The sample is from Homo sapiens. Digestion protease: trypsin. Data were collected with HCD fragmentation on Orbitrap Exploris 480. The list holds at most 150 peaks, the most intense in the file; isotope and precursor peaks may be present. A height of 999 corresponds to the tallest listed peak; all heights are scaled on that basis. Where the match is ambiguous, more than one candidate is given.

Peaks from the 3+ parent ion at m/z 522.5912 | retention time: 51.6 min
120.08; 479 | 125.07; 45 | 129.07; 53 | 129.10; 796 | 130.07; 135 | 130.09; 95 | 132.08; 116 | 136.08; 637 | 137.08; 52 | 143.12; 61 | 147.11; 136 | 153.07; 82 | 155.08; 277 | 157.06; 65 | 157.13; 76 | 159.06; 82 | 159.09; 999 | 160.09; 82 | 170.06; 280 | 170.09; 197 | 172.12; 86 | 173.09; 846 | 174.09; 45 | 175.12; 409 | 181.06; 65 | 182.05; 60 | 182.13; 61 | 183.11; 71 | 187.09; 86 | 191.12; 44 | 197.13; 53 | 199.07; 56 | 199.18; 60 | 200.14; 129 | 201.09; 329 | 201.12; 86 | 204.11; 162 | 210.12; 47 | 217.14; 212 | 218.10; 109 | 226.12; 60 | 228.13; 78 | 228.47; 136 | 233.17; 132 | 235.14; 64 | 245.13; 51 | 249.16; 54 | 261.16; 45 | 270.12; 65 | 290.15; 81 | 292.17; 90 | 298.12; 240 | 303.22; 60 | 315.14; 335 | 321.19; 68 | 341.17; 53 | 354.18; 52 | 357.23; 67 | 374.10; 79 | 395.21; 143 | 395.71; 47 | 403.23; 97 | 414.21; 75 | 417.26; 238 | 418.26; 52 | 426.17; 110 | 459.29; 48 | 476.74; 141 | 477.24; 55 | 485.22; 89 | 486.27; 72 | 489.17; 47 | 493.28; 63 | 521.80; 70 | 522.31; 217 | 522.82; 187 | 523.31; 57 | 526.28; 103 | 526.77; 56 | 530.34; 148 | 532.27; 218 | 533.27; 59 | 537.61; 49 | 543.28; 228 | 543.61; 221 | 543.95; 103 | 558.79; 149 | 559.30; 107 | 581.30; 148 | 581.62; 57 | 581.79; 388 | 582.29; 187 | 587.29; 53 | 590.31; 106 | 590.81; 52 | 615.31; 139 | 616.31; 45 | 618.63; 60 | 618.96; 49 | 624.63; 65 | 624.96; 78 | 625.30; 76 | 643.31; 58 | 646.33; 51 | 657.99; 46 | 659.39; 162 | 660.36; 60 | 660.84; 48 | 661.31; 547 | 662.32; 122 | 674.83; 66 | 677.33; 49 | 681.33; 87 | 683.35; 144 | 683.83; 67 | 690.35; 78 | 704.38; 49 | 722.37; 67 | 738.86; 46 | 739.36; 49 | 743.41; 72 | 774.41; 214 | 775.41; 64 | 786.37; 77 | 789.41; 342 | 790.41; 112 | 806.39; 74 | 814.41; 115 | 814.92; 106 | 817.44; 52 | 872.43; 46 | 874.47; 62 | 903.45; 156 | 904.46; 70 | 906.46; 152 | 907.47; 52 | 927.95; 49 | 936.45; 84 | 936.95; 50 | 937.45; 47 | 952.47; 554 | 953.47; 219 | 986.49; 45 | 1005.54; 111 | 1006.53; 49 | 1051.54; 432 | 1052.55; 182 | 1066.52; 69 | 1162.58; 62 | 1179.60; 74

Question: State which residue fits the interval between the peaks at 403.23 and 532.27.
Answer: The spacing comes out at 129.04. That corresponds to glutamate (E), residue mass 129.04.

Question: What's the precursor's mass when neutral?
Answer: M = (m/z − 1.00728) × 3 = 1564.752 Da.

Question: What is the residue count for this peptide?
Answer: 12 amino acid residues.

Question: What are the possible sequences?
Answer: AEWQVYKEEIS[+27.9949]R
Match confidence: probable
Runners-up: none close

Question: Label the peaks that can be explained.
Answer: 159.09 -> imm. W; 173.09 -> a2; 136.08 -> imm. Y; 952.47 -> y7; 661.31 -> y5; 1051.54 -> y8; 175.12 -> y1; 581.79 -> y9-NH3^2+; 789.41 -> y6; 315.14 -> internal WQ; 201.09 -> b2; 953.47 -> y7 13C; 532.27 -> y4; 582.29 -> y9-NH3^2+ 13C; 1052.55 -> y8 13C; 581.30 -> y9-H2O^2+; 683.35 -> y10^2+; 395.21 -> y6^2+; 476.74 -> y7^2+; 200.14 -> internal QV-CO; 662.32 -> y5 13C; 790.41 -> y6 13C; 590.31 -> y9^2+; 526.28 -> y8^2+; 403.23 -> y3; 292.17 -> internal YK; 160.09 -> imm. W 13C; 290.15 -> y2; 228.13 -> internal QV; 414.21 -> internal WQV; 1179.60 -> y9; 674.83 -> y10-NH3^2+; 1162.58 -> y9-NH3; 643.31 -> y5-H2O; 477.24 -> y7^2+ 13C; 137.08 -> imm. Y 13C; 590.81 -> y9^2+ 13C; 739.36 -> y11-NH3^2+; 395.71 -> y6^2+ 13C; 738.86 -> y11-H2O^2+; 174.09 -> a2 13C

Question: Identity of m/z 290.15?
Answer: m/z 290.15 is due to y2, that is, the last 2 residues (SR), charge 1+.